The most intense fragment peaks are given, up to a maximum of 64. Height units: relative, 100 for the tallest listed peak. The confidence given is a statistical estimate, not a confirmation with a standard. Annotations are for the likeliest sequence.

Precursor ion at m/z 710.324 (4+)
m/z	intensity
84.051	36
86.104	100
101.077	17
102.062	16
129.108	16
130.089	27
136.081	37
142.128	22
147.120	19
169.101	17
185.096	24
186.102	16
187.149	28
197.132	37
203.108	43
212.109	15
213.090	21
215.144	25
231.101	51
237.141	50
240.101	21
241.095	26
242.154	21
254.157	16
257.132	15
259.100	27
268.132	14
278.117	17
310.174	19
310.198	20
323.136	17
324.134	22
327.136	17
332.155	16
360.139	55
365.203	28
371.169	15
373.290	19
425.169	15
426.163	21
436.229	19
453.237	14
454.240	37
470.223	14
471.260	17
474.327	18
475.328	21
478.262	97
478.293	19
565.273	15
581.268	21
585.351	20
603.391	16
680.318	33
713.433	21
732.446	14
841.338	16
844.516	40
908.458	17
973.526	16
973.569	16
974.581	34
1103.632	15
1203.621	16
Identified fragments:
130.089 y1-NH3
237.141 b2
310.174 y2
332.155 y6-NH3++
365.203 b3
478.262 y4
581.268 b5
680.318 y6
841.338 b7
908.458 y8
Peptide: VHQSEMENYNIGQASIEEVSDPAYK
Confidence: 0.90
Elemental formula: C121H184N32O45S; Explained intensity: 20%; Cleavages seen: 8 of 24; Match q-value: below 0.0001; Species: Helicobacter pylori; Precursor neutral mass: 2837.267 Da; Stretches of unproven order: V1-H2, S4-E5, M6-E7, N8-E17, E18-V19, S20-D21, P22-A23, Y24-K25

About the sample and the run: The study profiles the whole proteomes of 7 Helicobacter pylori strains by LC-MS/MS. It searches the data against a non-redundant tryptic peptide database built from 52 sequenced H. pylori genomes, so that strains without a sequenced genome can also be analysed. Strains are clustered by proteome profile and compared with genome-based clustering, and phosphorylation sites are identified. Experimental condition: organism: Helicobacter pylori. The proteins were cleaved with trypsin.